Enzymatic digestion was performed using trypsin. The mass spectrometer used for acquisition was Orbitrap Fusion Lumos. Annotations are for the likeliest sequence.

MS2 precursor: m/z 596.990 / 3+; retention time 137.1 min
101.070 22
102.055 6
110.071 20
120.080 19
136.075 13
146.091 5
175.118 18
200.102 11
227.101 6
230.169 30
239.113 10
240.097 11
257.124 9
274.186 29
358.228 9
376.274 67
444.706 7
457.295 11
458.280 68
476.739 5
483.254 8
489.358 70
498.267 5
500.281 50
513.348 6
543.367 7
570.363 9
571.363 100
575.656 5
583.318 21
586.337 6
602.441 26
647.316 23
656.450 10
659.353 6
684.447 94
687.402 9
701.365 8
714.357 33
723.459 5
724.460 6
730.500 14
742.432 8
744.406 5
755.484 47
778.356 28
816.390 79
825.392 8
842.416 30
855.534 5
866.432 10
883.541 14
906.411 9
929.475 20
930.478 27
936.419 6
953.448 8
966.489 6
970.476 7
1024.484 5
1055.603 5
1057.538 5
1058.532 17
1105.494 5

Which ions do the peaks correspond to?
175.12 y1, 274.19 y2, 500.28 y4, 647.32 y5, 778.36 y6, 906.41 y7, 458.28 b2, 571.36 b3, 684.45 b4, 755.48 b5, 883.54 b6, 483.25 y4-17, 583.32 y5-64, 714.36 y6-64, 842.42 y7-64, 444.71 y7-18^2, 970.48 y8-64, 543.37 a3, 656.45 a4, 575.66 parent-64^3, 200.10 AQ internal, 227.10 PE internal, 257.12 QQ internal, 101.07 imm Q, 102.06 imm E, 230.17 tag ion

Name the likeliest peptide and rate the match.
[TMT6plex]-LDLIAQQMM[Oxidation]PEVR [95%]